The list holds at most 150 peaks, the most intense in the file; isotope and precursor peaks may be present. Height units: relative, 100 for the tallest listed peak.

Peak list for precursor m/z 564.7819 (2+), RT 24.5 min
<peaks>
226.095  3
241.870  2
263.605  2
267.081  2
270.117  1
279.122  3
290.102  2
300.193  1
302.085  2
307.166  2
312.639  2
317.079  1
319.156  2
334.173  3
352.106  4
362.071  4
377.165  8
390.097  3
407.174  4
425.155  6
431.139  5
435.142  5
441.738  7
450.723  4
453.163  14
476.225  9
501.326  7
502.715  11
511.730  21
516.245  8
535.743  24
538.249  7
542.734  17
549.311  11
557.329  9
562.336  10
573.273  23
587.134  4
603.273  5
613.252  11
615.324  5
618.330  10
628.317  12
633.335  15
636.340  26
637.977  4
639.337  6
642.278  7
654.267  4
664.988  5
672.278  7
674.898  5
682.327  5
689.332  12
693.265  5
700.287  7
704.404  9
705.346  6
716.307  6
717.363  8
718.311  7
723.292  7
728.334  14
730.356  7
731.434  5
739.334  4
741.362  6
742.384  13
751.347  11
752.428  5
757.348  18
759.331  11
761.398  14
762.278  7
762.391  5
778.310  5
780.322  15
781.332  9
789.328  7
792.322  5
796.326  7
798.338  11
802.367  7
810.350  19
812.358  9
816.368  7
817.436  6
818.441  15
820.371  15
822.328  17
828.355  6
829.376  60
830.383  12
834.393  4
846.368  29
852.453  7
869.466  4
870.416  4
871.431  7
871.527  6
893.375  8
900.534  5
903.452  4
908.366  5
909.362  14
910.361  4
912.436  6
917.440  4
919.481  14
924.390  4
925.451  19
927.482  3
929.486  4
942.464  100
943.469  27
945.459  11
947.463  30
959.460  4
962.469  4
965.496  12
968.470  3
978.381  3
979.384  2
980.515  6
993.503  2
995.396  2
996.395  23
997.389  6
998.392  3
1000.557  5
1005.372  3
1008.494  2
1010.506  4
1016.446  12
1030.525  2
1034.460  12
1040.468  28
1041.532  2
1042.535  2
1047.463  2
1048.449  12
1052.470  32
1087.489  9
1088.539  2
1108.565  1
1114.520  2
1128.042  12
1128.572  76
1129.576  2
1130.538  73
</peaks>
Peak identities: 300.193 b3, 425.155 y3, 557.329 b5, 704.404 b6, 728.334 y5, 812.358 y6-NH3, 818.441 b7, 829.376 y6, 830.383 y6 13C, 919.481 a8, 925.451 y7-NH3, 929.486 b8-H2O, 942.464 y7, 943.469 y7 13C, 947.463 b8, 1041.532 y8, 1042.535 y8 13C
Hits:
- SVITRFNEY	99%
Modified residues: none; Mass error: -10.5 ppm; Intensity explained: 23%; Backbone bonds with an ion: 8 of 8; Source protein: Intermembrane lipid transfer protein VPS13C (VPS13C, Q709C8); Residues: 3244-3252; Protein's organism: Homo sapiens; Observed mass: 1127.549 Da

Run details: organism=Homo sapiens. The workflow contained no protease digestion step. Mass spectrometer used: Bruker Daltonics timsTOF series.